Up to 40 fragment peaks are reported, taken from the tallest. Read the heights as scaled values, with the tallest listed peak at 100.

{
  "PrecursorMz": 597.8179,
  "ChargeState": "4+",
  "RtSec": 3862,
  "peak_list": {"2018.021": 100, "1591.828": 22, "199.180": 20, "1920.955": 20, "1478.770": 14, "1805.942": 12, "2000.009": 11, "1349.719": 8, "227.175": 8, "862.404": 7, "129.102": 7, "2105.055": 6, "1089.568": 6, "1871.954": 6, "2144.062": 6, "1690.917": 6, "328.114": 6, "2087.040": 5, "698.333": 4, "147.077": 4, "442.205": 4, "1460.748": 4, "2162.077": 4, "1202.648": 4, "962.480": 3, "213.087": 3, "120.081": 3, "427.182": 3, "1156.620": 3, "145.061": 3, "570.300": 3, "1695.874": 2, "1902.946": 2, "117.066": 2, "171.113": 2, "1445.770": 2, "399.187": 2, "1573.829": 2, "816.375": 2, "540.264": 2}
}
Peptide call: ILGSPDDVLEFLKVYEKHSAQ
Chance of being right: 0.99
Calculated mass: 2387.2373 Da
Precursor mass error: +2.2 ppm
Intensity explained: 85%
Bonds covered: 14 of 20
From protein: Fructose-1,6-bisphosphatase 1 (FBP1, P09467)
Position in protein: 318-338
Neutral mass: 2387.242 Da
Peak identities:
y17: 2018.02
a2: 199.18
y16: 1920.96
y12: 1478.77
y15: 1805.94
y17-H2O: 2000.01
y11: 1349.72
b2: 227.18
y7: 862.40
y18: 2105.06
y9: 1089.57
y19-H2O: 2144.06
y14: 1690.92
int. PDD: 328.11
y18-H2O: 2087.04
b7: 698.33
y1: 147.08
y4: 442.21
y12-H2O: 1460.75
y19: 2162.08
y10: 1202.65
int. PD: 213.09
imm(F): 120.08
int. PDDV: 427.18
int. GS: 145.06
y5: 570.30
y16-H2O: 1902.95
int. GS-CO: 117.07
int. LG: 171.11
y13-H2O: 1573.83
int. PDDVL: 540.26

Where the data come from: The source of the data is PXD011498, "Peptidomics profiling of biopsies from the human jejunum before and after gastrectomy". Species: Homo sapiens. Experimental condition: material: jejunum biopsy tissue; extract: peptides, guanidine HCl homogenate, acetonitrile precipitation, HLB solid phase extraction, reduced and alkylated. Protease digestion: not performed. Source instrument: Q Exactive.